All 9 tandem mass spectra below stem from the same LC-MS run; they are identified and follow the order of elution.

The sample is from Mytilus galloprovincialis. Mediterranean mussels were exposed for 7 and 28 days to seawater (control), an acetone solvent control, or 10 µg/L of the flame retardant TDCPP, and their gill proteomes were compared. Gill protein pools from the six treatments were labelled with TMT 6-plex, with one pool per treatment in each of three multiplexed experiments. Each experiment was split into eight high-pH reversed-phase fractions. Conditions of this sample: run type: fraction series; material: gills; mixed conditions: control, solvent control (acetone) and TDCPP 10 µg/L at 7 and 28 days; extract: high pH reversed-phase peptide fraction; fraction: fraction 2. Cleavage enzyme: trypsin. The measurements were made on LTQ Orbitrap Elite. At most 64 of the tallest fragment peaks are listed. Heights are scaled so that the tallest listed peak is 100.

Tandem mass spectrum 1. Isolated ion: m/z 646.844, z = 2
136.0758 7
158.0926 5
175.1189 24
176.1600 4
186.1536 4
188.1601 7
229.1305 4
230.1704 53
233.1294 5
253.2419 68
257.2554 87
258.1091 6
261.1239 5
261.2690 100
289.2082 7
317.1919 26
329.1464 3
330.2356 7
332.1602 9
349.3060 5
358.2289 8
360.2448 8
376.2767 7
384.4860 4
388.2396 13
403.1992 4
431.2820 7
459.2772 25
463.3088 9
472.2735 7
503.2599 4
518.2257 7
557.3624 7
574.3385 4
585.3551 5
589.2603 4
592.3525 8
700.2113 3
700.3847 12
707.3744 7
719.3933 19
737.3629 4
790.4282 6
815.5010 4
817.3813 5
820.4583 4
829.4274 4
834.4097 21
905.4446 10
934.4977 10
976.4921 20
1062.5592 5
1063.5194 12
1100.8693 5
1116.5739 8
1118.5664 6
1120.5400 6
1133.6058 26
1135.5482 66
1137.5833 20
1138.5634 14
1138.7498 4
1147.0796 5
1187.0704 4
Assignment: [TMT6plex]-SAAPYAADAAR
Reliability: firm
Lower-ranked matches: none found
Modifications: a TMT 6/10/11-plex tag on the N-terminus
Peak assignments: 175.1189 = y1; 317.1919 = y3; 503.2599 = y5; 737.3629 = y7; 834.4097 = y8; 905.4446 = y9; 388.2396 = b2; 459.2772 = b3; 719.3933 = b5; 790.4282 = b6; 976.4921 = b8; 1118.5664 = b10; 158.0926 = y1-NH3; 229.1305 = y2-NH3; 817.3813 = y8-NH3; 289.2082 = a1; 360.2448 = a2; 431.2820 = a3; 258.1091 = AAD internal; 329.1464 = AADA internal; 332.1602 = APY internal; 403.1992 = AAPY internal; 518.2257 = PYAAD internal; 589.2603 = PYAADA internal; 136.0758 = Y immonium; 230.1704 = cleaved tag

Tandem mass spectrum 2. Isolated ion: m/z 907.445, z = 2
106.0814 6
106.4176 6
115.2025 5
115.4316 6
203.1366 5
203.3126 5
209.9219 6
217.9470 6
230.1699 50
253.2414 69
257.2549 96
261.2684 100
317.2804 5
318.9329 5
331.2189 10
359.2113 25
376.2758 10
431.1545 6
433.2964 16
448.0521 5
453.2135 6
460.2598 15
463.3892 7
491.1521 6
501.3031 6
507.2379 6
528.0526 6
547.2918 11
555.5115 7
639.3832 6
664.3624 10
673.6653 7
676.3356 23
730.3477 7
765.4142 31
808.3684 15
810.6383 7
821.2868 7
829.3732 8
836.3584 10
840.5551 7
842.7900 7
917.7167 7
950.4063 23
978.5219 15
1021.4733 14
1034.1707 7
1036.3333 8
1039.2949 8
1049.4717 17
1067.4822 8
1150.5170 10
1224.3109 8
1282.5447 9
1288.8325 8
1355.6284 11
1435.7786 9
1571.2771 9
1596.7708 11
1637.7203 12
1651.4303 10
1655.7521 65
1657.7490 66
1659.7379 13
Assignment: [TMT6plex]-ETSEC[Carbamidomethyl]GGVTC[Carbamidomethyl]AGK[TMT6plex]
Reliability: firm
Lower-ranked matches: none found
Modifications: a TMT 6/10/11-plex tag on the N-terminus, carbamidomethylation on C5, carbamidomethylation on C10 and a TMT 6/10/11-plex tag on K13
Peak assignments: 376.2758 = y1; 433.2964 = y2; 664.3624 = y4; 765.4142 = y5; 978.5219 = y8; 359.2113 = b1; 460.2598 = b2; 547.2918 = b3; 676.3356 = b4; 836.3584 = b5; 950.4063 = b7; 1049.4717 = b8; 1150.5170 = b9; 331.2189 = a1; 808.3684 = a5; 1021.4733 = a8; 230.1699 = cleaved tag

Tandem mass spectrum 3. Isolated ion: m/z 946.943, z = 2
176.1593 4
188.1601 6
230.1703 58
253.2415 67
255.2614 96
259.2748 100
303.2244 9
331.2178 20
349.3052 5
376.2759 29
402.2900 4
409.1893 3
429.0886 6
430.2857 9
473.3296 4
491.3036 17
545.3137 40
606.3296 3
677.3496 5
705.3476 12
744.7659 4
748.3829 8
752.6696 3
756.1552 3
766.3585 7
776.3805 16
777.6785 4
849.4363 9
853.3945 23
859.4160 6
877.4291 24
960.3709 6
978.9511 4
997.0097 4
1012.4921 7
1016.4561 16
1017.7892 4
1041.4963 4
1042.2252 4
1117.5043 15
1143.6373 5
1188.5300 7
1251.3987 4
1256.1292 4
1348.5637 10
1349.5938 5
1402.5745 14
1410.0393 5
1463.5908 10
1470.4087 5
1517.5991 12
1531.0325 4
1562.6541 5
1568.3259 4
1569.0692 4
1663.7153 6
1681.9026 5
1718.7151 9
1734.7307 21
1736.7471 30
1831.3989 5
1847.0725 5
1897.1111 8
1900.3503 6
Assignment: [TMT6plex]-TVDC[Carbamidomethyl]ATYSC[Carbamidomethyl]DDK[TMT6plex]
Reliability: firm
Lower-ranked matches: none found
Modifications: a TMT 6/10/11-plex tag on the N-terminus, carbamidomethylation on C4, carbamidomethylation on C9 and a TMT 6/10/11-plex tag on K12
Peak assignments: 376.2759 = y1; 491.3036 = y2; 606.3296 = y3; 766.3585 = y4; 853.3945 = y5; 1016.4561 = y6; 1117.5043 = y7; 1188.5300 = y8; 1348.5637 = y9; 1463.5908 = y10; 1562.6541 = y11; 331.2178 = b1; 430.2857 = b2; 545.3137 = b3; 705.3476 = b4; 776.3805 = b5; 877.4291 = b6; 1402.5745 = b10; 1517.5991 = b11; 859.4160 = b6-H2O; 303.2244 = a1; 402.2900 = a2; 677.3496 = a4; 748.3829 = a5; 849.4363 = a6; 230.1703 = cleaved tag

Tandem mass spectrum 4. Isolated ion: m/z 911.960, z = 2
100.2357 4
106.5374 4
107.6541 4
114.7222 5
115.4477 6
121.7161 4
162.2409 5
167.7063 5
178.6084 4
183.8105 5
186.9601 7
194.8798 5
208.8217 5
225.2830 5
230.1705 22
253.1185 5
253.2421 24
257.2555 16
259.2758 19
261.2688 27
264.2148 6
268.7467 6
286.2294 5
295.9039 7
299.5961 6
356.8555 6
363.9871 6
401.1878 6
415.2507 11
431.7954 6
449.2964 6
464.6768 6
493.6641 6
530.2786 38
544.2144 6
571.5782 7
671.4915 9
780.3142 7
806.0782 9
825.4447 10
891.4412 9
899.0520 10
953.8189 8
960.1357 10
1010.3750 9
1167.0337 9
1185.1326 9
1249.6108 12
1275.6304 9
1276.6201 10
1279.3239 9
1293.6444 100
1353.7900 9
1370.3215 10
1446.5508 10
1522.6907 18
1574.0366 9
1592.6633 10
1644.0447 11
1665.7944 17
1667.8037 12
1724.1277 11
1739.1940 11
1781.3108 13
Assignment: [TMT6plex]-ANDPYTVNTNESLR
Reliability: good
Lower-ranked matches: none found
Modifications: a TMT 6/10/11-plex tag on the N-terminus
Peak assignments: 1293.6444 = y11; 415.2507 = b2; 530.2786 = b3; 891.4412 = b6; 1275.6304 = y11-H2O; 1276.6201 = y11-NH3; 230.1705 = cleaved tag

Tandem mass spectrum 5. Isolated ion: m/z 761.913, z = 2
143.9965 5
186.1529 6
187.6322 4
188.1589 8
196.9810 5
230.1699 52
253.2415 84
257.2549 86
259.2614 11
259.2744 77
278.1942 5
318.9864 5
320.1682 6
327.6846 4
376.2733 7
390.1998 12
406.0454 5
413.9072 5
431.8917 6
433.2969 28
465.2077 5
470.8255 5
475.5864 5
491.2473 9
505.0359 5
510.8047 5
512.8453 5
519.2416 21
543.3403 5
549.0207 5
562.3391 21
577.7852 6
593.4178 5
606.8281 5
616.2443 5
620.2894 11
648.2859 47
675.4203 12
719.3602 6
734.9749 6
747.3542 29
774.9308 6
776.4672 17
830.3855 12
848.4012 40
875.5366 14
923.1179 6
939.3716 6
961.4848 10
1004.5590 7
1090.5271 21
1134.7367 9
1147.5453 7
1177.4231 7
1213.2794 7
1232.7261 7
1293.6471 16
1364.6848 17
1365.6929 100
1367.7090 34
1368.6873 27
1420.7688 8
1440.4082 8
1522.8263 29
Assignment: [TMT6plex]-C[Carbamidomethyl]EEVTIEGK[TMT6plex]
Reliability: firm
Lower-ranked matches: none found
Modifications: a TMT 6/10/11-plex tag on the N-terminus, carbamidomethylation on C1 and a TMT 6/10/11-plex tag on K9
Peak assignments: 376.2733 = y1; 433.2969 = y2; 562.3391 = y3; 675.4203 = y4; 776.4672 = y5; 875.5366 = y6; 390.1998 = b1; 519.2416 = b2; 648.2859 = b3; 747.3542 = b4; 848.4012 = b5; 961.4848 = b6; 1090.5271 = b7; 1147.5453 = b8; 830.3855 = b5-H2O; 491.2473 = a2; 620.2894 = a3; 719.3602 = a4; 230.1699 = cleaved tag

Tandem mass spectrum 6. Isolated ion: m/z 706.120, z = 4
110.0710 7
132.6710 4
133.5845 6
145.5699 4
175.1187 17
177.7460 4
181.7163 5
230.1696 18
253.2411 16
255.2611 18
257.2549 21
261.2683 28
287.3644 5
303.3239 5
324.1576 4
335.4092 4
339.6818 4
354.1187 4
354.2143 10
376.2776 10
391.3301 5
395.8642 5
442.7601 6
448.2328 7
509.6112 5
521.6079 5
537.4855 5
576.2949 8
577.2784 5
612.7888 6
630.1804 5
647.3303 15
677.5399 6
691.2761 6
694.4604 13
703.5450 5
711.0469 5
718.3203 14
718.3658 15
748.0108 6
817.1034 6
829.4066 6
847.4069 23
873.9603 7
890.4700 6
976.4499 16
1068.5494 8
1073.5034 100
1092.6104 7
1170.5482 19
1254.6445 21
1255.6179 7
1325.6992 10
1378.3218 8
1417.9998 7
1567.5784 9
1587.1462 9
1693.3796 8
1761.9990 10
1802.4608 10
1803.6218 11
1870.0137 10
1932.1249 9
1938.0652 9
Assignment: [TMT6plex]-ELGHDVK[TMT6plex]DEGLPPEEAAQMAAR
Reliability: good
Lower-ranked matches: none found
Modifications: a TMT 6/10/11-plex tag on the N-terminus and a TMT 6/10/11-plex tag on K7
Peak assignments: 175.1187 = y1; 448.2328 = y4; 576.2949 = y5; 647.3303 = y6; 718.3658 = y7; 847.4069 = y8; 976.4499 = y9; 1073.5034 = y10; 1170.5482 = y11; 324.1576 = PPE internal; 110.0710 = H immonium; 230.1696 = cleaved tag

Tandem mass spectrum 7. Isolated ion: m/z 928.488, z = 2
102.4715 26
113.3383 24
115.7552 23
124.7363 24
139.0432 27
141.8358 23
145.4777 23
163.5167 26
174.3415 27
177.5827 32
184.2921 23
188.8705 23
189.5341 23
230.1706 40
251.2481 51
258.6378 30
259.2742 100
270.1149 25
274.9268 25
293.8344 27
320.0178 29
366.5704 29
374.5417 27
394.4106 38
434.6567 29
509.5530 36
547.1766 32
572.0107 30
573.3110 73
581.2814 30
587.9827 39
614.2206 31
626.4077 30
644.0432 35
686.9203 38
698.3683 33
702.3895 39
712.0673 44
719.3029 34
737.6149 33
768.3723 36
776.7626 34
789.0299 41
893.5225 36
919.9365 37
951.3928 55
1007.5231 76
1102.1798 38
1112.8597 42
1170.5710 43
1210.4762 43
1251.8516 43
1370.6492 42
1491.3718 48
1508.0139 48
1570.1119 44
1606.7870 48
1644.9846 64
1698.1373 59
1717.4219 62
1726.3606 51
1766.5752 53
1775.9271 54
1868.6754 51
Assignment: [TMT6plex]-DLDIYGTEESQK[TMT6plex]
Reliability: good
Lower-ranked matches: none found
Modifications: a TMT 6/10/11-plex tag on the N-terminus and a TMT 6/10/11-plex tag on K12
Peak assignments: 1170.5710 = y8; 573.3110 = b3; 1007.5231 = b7; 702.3895 = y4-H2O; 230.1706 = cleaved tag

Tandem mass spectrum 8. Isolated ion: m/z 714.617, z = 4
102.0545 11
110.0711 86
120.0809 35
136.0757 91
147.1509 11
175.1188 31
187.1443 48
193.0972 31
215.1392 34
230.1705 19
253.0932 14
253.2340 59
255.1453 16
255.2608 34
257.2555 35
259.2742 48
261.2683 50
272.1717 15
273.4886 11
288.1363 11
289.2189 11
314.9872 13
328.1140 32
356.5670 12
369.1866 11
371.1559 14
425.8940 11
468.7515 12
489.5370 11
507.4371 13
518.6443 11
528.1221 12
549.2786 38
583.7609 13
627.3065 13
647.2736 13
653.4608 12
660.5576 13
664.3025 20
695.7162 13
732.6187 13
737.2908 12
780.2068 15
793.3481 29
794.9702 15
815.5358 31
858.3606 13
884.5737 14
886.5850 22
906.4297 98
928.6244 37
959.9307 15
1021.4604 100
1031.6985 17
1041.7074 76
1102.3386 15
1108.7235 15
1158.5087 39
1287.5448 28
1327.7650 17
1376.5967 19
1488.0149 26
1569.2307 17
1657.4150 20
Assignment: [TMT6plex]-K[TMT6plex]EVIIPDDAEEHDLEDYNPR
Reliability: firm
Lower-ranked matches: none found
Modifications: a TMT 6/10/11-plex tag on the N-terminus and a TMT 6/10/11-plex tag on K1
Peak assignments: 175.1188 = y1; 272.1717 = y2; 549.2786 = y4; 664.3025 = y5; 793.3481 = y6; 906.4297 = y7; 1021.4604 = y8; 1158.5087 = y9; 1287.5448 = y10; 815.5358 = b3; 928.6244 = b4; 1041.7074 = b5; 255.1453 = y2-NH3; 369.1866 = y3-NH3; 647.2736 = y5-NH3; 253.0932 = HD internal; 328.1140 = PDD internal; 102.0545 = E immonium; 110.0711 = H immonium; 136.0757 = Y immonium; 230.1705 = cleaved tag

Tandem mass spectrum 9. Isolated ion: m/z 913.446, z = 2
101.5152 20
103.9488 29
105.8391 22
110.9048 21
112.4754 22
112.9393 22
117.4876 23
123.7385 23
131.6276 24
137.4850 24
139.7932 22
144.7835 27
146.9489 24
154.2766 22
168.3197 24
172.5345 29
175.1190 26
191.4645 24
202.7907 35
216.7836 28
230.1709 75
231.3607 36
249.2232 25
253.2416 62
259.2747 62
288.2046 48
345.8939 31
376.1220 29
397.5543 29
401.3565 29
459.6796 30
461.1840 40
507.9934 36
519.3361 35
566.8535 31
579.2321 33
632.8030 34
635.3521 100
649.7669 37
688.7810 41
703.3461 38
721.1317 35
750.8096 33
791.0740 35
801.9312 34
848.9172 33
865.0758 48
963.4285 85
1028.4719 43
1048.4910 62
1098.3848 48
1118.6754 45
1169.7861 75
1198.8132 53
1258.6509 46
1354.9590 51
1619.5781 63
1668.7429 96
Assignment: [TMT6plex]-VSGDDMEIDAFELR
Reliability: good
Lower-ranked matches: none found
Modifications: a TMT 6/10/11-plex tag on the N-terminus
Peak assignments: 175.1190 = y1; 288.2046 = y2; 635.3521 = y5; 703.3461 = b5; 963.4285 = b7; 230.1709 = cleaved tag